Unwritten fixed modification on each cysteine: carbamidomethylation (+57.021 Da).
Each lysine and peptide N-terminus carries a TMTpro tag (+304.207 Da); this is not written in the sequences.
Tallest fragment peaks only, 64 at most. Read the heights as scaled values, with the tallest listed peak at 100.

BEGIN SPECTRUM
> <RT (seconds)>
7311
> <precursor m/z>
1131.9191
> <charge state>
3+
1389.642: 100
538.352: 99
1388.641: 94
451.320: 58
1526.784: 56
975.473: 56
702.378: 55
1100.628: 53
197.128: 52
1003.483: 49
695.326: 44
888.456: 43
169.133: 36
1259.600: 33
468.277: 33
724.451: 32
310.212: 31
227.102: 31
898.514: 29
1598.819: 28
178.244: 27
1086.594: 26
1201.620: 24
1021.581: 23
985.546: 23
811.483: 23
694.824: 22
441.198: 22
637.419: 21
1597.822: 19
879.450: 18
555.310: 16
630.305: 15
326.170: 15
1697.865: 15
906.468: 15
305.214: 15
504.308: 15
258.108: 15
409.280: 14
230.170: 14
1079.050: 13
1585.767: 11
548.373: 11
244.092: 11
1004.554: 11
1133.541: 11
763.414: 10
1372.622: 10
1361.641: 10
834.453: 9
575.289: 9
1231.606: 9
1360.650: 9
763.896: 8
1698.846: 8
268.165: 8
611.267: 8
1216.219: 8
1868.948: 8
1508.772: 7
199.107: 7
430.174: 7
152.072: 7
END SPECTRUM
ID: YSFWDQQEPVIVAPEVDTSSSSVSK
Confidence: confident
Lower-ranked matches: nothing close
Molecular formula: C140[13C]14H235N31[15N]4O50
Precursor error: +2.4 ppm
Share of listed intensity explained: 72%
Bonds covered: 18 of 24
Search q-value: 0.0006
Protein: Kinesin-like protein KIF13B (KIF13B, Q9NQT8)
Protein positions: 892-916
Protein's organism: Homo sapiens
Observed mass: 3392.735 Da
Marked peaks: 169.133 (int(PV-CO)); 197.128 (int(PV)); 199.107 (int(EP-CO)); 227.102 (int(EP)); 244.092 (int(DQ)); 258.108 (int(QE)); 268.165 (int(VAP)); 305.214 (intact tag); 310.212 (y3-H2O++); 326.170 (int(EPV)); 409.280 (int(PVIV)); 430.174 (int(WDQ)); 441.198 (int(PEVD)); 451.320 (y1); 468.277 (b1); 538.352 (y2); 555.310 (b2); 637.419 (y3); 702.378 (b3); 724.451 (y4); 763.896 (y12++); 811.483 (y5); 888.456 (b4); 898.514 (y6); 985.546 (y7); 1003.483 (b5); 1086.594 (y8); 1201.620 (y9); 1231.606 (a7); 1259.600 (b7); 1360.650 (a8); 1388.641 (b8); 1389.642 (b8 13C); 1508.772 (y12-H2O); 1526.784 (y12); 1597.822 (y13); 1598.819 (y13 13C)

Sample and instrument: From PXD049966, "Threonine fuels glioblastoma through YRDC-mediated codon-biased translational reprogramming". organism=Homo sapiens. Experimental condition: strain: GSC456; material: glioblastoma stem cells; health: glioblastoma; fraction: 04. Proteins were subjected to digestion with trypsin. Instrument used: Orbitrap Fusion Lumos. Fragmentation used: HCD.